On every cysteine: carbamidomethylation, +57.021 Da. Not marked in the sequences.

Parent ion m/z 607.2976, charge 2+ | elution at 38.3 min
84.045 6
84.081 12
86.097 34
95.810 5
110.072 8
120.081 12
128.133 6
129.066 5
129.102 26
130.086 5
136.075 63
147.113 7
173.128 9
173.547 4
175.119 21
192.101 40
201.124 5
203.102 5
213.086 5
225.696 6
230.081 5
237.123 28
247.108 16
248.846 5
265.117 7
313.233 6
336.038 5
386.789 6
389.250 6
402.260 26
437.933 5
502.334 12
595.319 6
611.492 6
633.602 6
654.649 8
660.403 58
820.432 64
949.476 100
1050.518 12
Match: YTECSALLTR 99%
Monoisotopic mass: 1212.5809 Da | Matched intensity: 63% | Cleavages seen: 7 of 9 | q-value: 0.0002 | Organism: Schistosoma mansoni | Observed mass: 1212.581 Da | Residues whose order the peaks leave open: S5-A6, L8-T9
Peaks accounted for:
84.045 6 imm. E-H2O
84.081 12 ?
86.097 34 imm. L/I
95.810 5 ?
110.072 8 ?
120.081 12 ?
128.133 6 ?
129.066 5 ?
129.102 26 ?
130.086 5 ?
136.075 63 imm. Y
147.113 7 ?
173.128 9 ?
173.547 4 ?
175.119 21 y1
192.101 40 ?
201.124 5 ?
203.102 5 ?
213.086 5 ?
225.696 6 ?
230.081 5 ?
237.123 28 a2
247.108 16 b2-H2O
248.846 5 ?
265.117 7 b2
313.233 6 ?
336.038 5 ?
386.789 6 ?
389.250 6 y3
402.260 26 ?
437.933 5 ?
502.334 12 y4
595.319 6 ?
611.492 6 ?
633.602 6 ?
654.649 8 ?
660.403 58 y6
820.432 64 y7
949.476 100 y8
1050.518 12 y9

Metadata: Sample from Schistosoma mansoni. Sample details: material: esophageal fragment of adult worm; time: adult, 45 days after mouse infection. Protease: trypsin. Note that the instrument was Q Exactive HF.